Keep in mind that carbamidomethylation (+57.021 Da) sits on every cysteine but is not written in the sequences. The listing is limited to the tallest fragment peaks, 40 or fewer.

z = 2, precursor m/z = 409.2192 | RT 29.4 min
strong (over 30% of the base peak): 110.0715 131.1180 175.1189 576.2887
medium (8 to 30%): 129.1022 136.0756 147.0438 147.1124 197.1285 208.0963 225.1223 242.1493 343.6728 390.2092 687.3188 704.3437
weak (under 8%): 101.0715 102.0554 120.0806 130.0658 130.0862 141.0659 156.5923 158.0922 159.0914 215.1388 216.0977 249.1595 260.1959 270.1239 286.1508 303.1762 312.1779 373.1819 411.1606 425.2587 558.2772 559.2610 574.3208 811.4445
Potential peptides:
- AGLWSQR, very likely
Modifications: none | Elemental formula: C36H56N12O10 | Mass error: -0.5 ppm | Matched intensity: 43% | Bond coverage: 4 of 6 | Source protein: E1A-binding protein p400 (EP400, Q96L91) | Residues: 791-797 | Neutral mass: 816.424 Da | Order taken from the database: A1-L3
Matched peaks:
a2	101.0715
y1-NH3	158.0922
immonium W	159.0914
y1	175.1189
internal SQ	216.0977
b3	242.1493
y2-NH3	286.1508
y2	303.1762
y3-NH3	373.1819
y3	390.2092
y4-H2O	558.2772
y4-NH3	559.2610
y4	576.2887

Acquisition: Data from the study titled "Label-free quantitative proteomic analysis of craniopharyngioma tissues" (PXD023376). Sample species: Homo sapiens. The proteins were cleaved with trypsin. Instrument used: Q Exactive Plus. Fragmentation used: HCD.